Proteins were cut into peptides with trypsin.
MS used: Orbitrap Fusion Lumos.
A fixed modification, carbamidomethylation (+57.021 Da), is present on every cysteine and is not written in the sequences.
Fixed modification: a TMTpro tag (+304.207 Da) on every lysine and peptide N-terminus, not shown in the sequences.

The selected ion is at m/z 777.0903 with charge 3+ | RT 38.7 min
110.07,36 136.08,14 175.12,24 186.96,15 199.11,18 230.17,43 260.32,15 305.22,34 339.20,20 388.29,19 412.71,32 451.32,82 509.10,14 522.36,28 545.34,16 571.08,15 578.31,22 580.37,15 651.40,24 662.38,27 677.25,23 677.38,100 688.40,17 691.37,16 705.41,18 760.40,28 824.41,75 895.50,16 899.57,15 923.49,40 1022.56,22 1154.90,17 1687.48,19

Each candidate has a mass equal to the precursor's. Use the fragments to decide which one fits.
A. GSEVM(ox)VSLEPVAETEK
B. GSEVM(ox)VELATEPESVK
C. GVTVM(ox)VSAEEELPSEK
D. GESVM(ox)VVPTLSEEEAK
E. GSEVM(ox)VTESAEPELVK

GESVM(ox)VVPTLSEEEAK, labeled D.

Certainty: 99%
Peak labels:
199.11,int. PT
305.22,cleaved tag
451.32,y1
522.36,y2
578.31,b3
651.40,y3
677.38,b4
824.41,b5
895.50,a6
923.49,b6
1022.56,b7